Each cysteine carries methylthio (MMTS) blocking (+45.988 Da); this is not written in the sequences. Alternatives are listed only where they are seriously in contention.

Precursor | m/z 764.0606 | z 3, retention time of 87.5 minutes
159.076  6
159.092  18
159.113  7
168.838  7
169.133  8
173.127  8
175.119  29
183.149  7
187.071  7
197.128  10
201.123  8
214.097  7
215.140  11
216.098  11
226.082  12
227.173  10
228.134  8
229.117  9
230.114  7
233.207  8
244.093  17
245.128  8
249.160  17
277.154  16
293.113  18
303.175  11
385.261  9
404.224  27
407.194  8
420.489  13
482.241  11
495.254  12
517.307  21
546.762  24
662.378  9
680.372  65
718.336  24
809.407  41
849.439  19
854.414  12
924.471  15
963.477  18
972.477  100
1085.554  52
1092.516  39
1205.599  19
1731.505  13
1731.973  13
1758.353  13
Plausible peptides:
#1 TPVSSYTINEIIYEYLTQR (near certain)
Modifications: none | Formula: C104H160N24O34 | Theoretical neutral mass: 2289.1529 Da | Share of listed intensity explained: 71% | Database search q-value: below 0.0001 | Protein match: Uncharacterized protein LOC103523903 (LOC103523903, A0A1S3DU64) | Location: 275-293 | Species: Diaphorina citri | Order taken from the database: T1-I8
Matched peaks:
159.076  6 unknown
159.092  18 unknown
159.113  7 unknown
168.838  7 unknown
169.133  8 internal-PV-CO
173.127  8 unknown
175.119  29 y1
183.149  7 unknown
187.071  7 unknown
197.128  10 internal-PV
201.123  8 unknown
214.097  7 unknown
215.140  11 internal-TI
216.098  11 internal-NE-CO
226.082  12 internal-NE-H2O
227.173  10 internal-II
228.134  8 internal-IN
229.117  9 unknown
230.114  7 internal-TQ
233.207  8 unknown
244.093  17 internal-NE
245.128  8 unknown
249.160  17 internal-IY-CO
277.154  16 internal-IY
293.113  18 internal-YE
303.175  11 y2
385.261  9 unknown
404.224  27 y3
407.194  8 unknown
420.489  13 unknown
482.241  11 unknown
495.254  12 unknown
517.307  21 y4
546.762  24 unknown
662.378  9 unknown
680.372  65 y5
718.336  24 b7-H2O
809.407  41 y6
849.439  19 b8
854.414  12 unknown
924.471  15 unknown
963.477  18 b9
972.477  100 y7
1085.554  52 y8
1092.516  39 b10
1205.599  19 b11
1731.505  13 unknown
1731.973  13 unknown
1758.353  13 unknown

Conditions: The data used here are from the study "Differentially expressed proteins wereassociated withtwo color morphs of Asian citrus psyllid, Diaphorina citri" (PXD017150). Organism: Diaphorina citri. The digest was prepared with trypsin. Which instrument? Q Exactive.